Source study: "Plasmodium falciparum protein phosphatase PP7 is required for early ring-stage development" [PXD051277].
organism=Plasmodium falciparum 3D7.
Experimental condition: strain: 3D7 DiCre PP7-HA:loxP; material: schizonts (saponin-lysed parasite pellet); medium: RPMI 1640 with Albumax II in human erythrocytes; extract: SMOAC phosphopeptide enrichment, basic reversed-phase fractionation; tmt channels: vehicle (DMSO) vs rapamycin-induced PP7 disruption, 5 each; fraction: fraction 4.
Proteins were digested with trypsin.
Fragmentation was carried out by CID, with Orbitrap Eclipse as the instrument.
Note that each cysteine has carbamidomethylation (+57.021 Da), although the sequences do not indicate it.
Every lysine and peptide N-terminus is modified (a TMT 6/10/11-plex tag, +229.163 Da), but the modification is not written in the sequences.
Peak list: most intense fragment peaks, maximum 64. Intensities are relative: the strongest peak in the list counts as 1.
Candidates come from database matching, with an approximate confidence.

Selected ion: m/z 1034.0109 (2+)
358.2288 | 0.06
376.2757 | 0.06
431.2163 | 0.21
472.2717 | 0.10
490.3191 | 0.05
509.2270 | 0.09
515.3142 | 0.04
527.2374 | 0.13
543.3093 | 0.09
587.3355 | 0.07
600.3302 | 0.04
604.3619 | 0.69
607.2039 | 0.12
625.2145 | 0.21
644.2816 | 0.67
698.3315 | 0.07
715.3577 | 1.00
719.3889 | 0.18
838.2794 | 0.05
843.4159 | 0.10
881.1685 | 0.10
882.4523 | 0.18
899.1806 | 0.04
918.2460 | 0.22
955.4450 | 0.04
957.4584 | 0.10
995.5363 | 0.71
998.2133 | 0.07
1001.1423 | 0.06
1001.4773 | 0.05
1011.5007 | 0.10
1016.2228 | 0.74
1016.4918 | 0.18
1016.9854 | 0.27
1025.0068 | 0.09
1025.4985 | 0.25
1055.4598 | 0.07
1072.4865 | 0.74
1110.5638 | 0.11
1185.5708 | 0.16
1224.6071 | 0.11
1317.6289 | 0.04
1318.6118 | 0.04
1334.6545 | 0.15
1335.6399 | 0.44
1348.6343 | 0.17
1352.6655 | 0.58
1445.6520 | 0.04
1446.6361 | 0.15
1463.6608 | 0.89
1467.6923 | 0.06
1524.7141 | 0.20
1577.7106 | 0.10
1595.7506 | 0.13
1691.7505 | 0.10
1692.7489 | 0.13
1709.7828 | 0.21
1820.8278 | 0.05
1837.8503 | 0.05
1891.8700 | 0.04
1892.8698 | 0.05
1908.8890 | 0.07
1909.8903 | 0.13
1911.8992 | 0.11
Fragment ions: 376.2757 = y1 +K, 490.3191 = y2 +N, 604.3619 = y3 +N, 719.3889 = y4 +D, 882.4523 = y5 +Y, 995.5363 = y6 +L, 1110.5638 = y7 +D, 1224.6071 = y8 +N, 1352.6655 = y9 +Q, 1467.6923 = y10 +D, 1524.7141 = y11 +G, 1595.7506 = y12 +A, 1709.7828 = y13 +N, 358.2288 = b1 +Q, 472.2717 = b2 +N, 543.3093 = b3 +A, 600.3302 = b4 +G, 715.3577 = b5 +D, 843.4159 = b6 +Q, 957.4584 = b7 +N, 1072.4865 = b8 +D, 1185.5708 = b9 +L, 1348.6343 = b10 +Y, 1463.6608 = b11 +D, 1577.7106 = b12 +N, 1691.7505 = b13 +N, 587.3355 = y3-NH3, 1334.6545 = y9-H2O, 1335.6399 = y9-NH3, 698.3315 = b5-NH3, 1055.4598 = b8-NH3, 1445.6520 = b11-H2O, 1446.6361 = b11-NH3, 515.3142 = a3, 1025.0068 = precursor-H2O++, 1025.4985 = precursor-NH3++, 1692.7489 = b13 13C
Likeliest peptide: QNAGDQNDLYDNNK (very high)
Calculated mass: 2066.0071 Da; Mass error: +0.1 ppm; Explained intensity: 68%; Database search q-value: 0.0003; Protein match: Protein kinase domain-containing protein (PF3D7_1321100, C0H5C8); Protein's organism: Plasmodium falciparum; Observed mass: 2066.007 Da